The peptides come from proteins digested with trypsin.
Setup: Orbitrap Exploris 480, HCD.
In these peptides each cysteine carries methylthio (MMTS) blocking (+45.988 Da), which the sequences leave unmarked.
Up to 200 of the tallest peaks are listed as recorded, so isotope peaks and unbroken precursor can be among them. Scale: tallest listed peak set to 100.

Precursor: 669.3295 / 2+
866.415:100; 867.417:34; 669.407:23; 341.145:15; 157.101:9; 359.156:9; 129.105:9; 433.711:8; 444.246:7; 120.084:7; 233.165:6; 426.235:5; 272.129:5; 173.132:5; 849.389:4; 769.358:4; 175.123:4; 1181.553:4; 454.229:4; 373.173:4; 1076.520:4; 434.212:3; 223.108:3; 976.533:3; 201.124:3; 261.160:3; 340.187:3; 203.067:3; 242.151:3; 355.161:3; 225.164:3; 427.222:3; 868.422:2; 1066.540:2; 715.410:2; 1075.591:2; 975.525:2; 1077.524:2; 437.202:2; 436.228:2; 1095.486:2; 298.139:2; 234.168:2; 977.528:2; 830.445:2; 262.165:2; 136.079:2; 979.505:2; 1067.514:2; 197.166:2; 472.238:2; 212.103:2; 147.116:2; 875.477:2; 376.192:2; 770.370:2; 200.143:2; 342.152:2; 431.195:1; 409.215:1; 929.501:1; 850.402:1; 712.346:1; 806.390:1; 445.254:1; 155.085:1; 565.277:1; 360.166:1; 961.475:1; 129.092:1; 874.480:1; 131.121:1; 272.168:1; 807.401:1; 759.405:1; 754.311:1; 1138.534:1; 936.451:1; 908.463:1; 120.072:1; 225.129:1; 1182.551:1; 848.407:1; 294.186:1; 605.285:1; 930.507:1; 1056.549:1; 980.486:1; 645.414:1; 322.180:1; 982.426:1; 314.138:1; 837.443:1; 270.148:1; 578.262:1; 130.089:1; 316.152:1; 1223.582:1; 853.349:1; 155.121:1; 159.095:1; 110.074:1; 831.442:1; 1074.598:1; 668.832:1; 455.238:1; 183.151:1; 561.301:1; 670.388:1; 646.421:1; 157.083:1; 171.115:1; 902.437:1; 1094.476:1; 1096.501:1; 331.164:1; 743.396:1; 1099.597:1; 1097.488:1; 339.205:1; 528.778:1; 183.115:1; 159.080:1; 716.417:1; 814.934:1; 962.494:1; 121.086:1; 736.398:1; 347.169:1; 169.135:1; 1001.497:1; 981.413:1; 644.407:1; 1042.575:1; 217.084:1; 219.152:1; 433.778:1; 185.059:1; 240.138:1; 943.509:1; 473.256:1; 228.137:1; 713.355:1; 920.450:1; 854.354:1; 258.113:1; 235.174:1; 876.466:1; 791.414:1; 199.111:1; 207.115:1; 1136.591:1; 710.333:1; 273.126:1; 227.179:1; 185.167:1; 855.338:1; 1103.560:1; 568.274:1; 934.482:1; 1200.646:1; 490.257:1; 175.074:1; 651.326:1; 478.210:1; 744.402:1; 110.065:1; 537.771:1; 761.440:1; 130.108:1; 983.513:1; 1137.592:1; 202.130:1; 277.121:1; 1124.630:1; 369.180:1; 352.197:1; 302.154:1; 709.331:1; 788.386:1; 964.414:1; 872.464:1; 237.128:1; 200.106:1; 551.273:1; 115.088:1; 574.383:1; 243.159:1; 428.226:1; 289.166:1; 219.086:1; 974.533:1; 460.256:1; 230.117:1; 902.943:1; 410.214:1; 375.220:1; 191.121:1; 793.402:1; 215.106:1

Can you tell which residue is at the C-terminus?
That is arginine (R).

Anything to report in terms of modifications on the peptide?
Nope.

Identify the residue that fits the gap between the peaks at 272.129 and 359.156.
A residue mass of 87.032, that of serine (S), matches the observed gap of 87.027.

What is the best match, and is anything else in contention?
{"GVDSIPGFEFNR": "99%"}

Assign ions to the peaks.
289.166 y2
436.228 y3
565.277 y4
712.346 y5
769.358 y6
866.415 y7
433.711 y7 2+
979.505 y8
490.257 y8 2+
1066.540 y9
1181.553 y10
272.129 b3
359.156 b4
472.238 b5
902.437 b9
848.407 y7-H2O
849.389 y7-NH3
961.475 y8-H2O
341.145 b4-H2O
454.229 b5-H2O
551.273 b6-H2O
331.164 a4
444.246 a5
201.124 int. SI
203.067 int. DS
298.139 int. DSI-H2O
316.152 int. DSI
431.195 int. PGFE
578.262 int. PGFEF
202.130 int. SI iso1
342.152 b4-H2O iso1
434.212 y7 2+ iso1
445.254 a5 iso1
713.355 y5 iso1
867.417 y7 iso1
868.422 y7 iso2
1182.551 y10 iso1

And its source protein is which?
Aminopeptidase B (Rnpep, O09175), residues 470 to 481.

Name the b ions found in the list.
b3, b4, b5 and b9.